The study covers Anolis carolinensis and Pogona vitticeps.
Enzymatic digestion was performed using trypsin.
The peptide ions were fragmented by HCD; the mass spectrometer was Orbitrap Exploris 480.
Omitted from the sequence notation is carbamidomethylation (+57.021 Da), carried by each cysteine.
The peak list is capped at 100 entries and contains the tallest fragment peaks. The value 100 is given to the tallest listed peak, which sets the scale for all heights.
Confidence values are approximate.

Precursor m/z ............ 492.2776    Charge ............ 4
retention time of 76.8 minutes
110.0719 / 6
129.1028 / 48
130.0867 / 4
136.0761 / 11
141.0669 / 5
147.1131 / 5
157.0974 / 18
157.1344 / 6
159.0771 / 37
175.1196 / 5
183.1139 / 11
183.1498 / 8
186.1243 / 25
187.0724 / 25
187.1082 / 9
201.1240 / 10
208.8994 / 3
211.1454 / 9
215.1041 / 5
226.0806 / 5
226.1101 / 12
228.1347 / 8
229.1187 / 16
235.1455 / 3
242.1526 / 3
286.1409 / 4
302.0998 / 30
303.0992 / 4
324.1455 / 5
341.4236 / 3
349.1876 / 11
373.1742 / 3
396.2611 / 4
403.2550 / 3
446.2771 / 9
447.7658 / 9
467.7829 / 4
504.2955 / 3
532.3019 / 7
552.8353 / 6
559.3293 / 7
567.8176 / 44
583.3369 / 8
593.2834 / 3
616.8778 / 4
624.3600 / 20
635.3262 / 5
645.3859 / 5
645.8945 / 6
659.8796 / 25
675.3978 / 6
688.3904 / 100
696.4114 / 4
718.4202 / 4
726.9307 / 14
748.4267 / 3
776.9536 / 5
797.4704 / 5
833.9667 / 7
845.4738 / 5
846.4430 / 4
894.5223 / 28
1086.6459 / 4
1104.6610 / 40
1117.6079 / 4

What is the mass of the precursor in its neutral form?
From (m/z − 1.00728) × 4 we get 1965.081 Da.

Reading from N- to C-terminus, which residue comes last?
The residue is lysine (K).

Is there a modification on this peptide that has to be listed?
None.

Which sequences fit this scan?
IDADVYGKPLPTIHWLK
Est. probability: 99%

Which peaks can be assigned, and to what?
m/z 129.1028: y1-H2O
m/z 1104.6610: y9
m/z 302.0998: DAD internal
m/z 894.5223: y7
m/z 229.1187: b2
m/z 726.9307: y12++
m/z 136.0761: immonium Y
m/z 349.1876: YGK internal
m/z 201.1240: a2
m/z 447.7658: y7++
m/z 446.2771: y3
m/z 583.3369: y4
m/z 833.9667: y14++
m/z 110.0719: immonium H
m/z 552.8353: y9++
m/z 147.1131: y1
m/z 797.4704: y6
m/z 645.3859: y11++
m/z 130.0867: y1-NH3
m/z 616.8778: y10++
m/z 718.4202: y12-NH3++
m/z 396.2611: GKPL internal
m/z 286.1409: ADV internal
m/z 1086.6459: y9-H2O
m/z 696.4114: y5

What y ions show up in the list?
y1, y3, y4, y5, y6, y7, y9, y10, y11, y12 and y14.